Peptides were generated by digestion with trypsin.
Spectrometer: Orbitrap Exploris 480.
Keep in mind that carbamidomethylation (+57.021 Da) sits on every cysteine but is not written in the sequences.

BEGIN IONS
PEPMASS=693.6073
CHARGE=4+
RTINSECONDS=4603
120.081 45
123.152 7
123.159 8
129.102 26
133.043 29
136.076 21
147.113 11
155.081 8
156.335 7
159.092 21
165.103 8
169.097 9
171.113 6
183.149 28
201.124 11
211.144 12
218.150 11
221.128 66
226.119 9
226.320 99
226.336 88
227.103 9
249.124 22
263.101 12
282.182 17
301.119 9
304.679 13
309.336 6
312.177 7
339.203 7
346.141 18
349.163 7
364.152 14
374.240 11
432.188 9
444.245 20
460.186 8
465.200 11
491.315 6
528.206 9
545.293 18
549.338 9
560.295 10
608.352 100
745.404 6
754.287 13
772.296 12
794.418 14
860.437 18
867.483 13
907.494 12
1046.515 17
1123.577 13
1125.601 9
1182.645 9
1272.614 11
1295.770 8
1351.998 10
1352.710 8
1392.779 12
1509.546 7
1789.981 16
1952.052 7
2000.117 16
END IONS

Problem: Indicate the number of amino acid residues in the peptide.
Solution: Length: 25 residues.

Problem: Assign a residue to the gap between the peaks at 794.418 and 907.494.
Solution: Difference 113.076, in line with leucine or isoleucine (L/I) (residue mass 113.084).

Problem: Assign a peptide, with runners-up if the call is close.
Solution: TFDTFCPLGPALVTKDTIADPHNLK
Match probability: 99%
Alternatives: none close

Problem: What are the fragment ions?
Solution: 147.113 (y1) | 374.240 (y3) | 608.352 (y5) | 304.679 (y5^2) | 794.418 (y7) | 907.494 (y8) | 1123.577 (y10) | 1352.710 (y12) | 1789.981 (y17) | 2000.117 (y19) | 249.124 (b2) | 364.152 (b3) | 465.200 (b4) | 772.296 (b6) | 129.102 (y1-18) | 346.141 (b3-18) | 754.287 (b6-18) | 221.128 (a2) | 226.119 (int GPA) | 282.182 (int PAL) | 339.203 (int LGPA) | 349.163 (int PHN) | 444.245 (int VTKD) | 549.338 (int PLGPAL) | 120.081 (F immonium) | 133.043 (C(cam) immonium)

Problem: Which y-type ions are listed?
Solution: y1, y3, y5, y7, y8, y10, y12, y17 and y19.

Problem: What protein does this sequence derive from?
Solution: Oxaloacetate tautomerase Fahd2a, mitochondrial (Fahd2a, B2RYW9), residues 209 to 233.

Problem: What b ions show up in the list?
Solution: b2, b3, b4 and b6.

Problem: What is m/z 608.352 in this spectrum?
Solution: Peak m/z 608.352 -> y5: the last 5 residues (PHNLK), charge 1+.